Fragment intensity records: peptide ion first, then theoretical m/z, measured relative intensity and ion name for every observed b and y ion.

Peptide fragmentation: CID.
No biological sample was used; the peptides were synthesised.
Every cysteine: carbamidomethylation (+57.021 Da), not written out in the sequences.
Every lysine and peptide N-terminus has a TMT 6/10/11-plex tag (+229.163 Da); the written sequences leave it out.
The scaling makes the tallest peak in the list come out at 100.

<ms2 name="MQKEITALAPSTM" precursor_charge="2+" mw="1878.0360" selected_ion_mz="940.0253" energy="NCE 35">
<productMz>1444.860 1373.823 1260.739 1189.702 1088.654 975.570 865.500 846.527 814.976 771.460 722.934 687.415 630.873 595.354 506.228 435.191</productMz>
<RelativeIntensity>43 18 7 5 6 3 5 1 8 3 100 61 36 12 5 12</RelativeIntensity>
<assignment>"b(9)" "b(8)" "b(7)" "b(6)" "b(5)" "b(4)" "b(12)^2+" "b(3)" "b(11)^2+" "b(10)^2+" "b(9)^2+" "b(8)^2+" "b(7)^2+" "b(6)^2+" "y(5)" "y(4)"</assignment>
</ms2>

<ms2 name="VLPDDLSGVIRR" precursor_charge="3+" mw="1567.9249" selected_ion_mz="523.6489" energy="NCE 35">
<productMz>1125.635 1026.567 882.513 800.510 769.429 697.914 687.426 654.402 620.854 600.394 564.312 543.373 515.786 458.272 444.304 442.323 400.759 344.217 331.220 329.239 300.701 175.119</productMz>
<RelativeIntensity>1 2 3 2 68 40 7 37 10 6 7 2 3 58 8 21 100 7 2 8 6 7</RelativeIntensity>
<assignment>"b(9)" "b(8)" "b(6)" "y(7)" "b(5)" "b(11)^2+" "y(6)" "b(4)" "y(11)^2+" "y(5)" "y(10)^2+" "y(4)" "y(9)^2+" "y(8)^2+" "y(3)" "b(2)" "y(7)^2+" "y(6)^2+" "y(2)" "b(1)" "y(5)^2+" "y(1)"</assignment>
</ms2>

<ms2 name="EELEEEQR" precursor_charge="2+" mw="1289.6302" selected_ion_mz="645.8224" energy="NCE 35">
<productMz>1116.526 988.467 932.432 859.425 803.389 730.382 690.305 601.339 561.263 488.255 432.220 359.213 345.656 303.178</productMz>
<RelativeIntensity>17 52 13 46 16 40 5 48 28 100 21 12 2 35</RelativeIntensity>
<assignment>"b(7)" "b(6)" "y(7)" "b(5)" "y(6)" "b(4)" "y(5)" "b(3)" "y(4)" "b(2)" "y(3)" "b(1)" "y(5)^2+" "y(2)"</assignment>
</ms2>

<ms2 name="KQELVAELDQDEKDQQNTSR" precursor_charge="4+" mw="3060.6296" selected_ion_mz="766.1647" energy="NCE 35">
<productMz>1484.872 1369.846 1256.761 1238.112 1229.176 1174.082 1165.146 1127.719 1109.561 1056.682 1053.019 1003.485 967.966 963.180 957.613 934.169 929.004 903.445 900.487 864.483 862.472 848.386 846.903 844.529 825.744 819.786 806.969 789.389 783.057 777.100 742.940 740.043 738.758 733.359 725.360 715.487 702.348 685.426 669.326 667.847 645.647 628.884 605.300 603.325 602.632 587.428 564.938 564.363 528.845 526.595 479.310 477.242 424.696 422.768 367.183 363.199 358.247 262.151</productMz>
<RelativeIntensity>1 1 2 1 4 4 3 2 14 5 18 22 9 20 7 2 8 17 8 51 5 7 11 4 4 10 12 49 3 33 100 15 9 41 7 9 6 17 16 80 2 37 6 23 6 5 8 26 44 1 22 4 1 43 3 1 6 1</RelativeIntensity>
<assignment>"b(9)" "b(8)" "b(7)" "y(19)^2+" "b(15)^2+" "y(18)^2+" "b(14)^2+" "b(6)" "y(17)^2+" "b(5)" "y(16)^2+" "y(15)^2+" "y(14)^2+" "b(19)^3+" "b(4)" "b(18)^3+" "b(12)^2+" "y(13)^2+" "b(17)^3+" "b(11)^2+" "b(16)^3+" "y(7)" "y(12)^2+" "b(3)" "y(19)^3+" "b(15)^3+" "b(10)^2+" "y(11)^2+" "y(18)^3+" "b(14)^3+" "b(9)^2+" "y(17)^3+" "b(13)^3+" "y(6)" "y(10)^2+" "b(2)" "y(16)^3+" "b(8)^2+" "y(15)^3+" "y(9)^2+" "y(14)^3+" "b(7)^2+" "y(5)" "y(8)^2+" "y(13)^3+" "b(1)" "y(12)^3+" "b(6)^2+" "b(5)^2+" "y(11)^3+" "b(4)^2+" "y(4)" "y(7)^2+" "b(3)^2+" "y(6)^2+" "y(3)" "b(2)^2+" "y(2)"</assignment>
</ms2>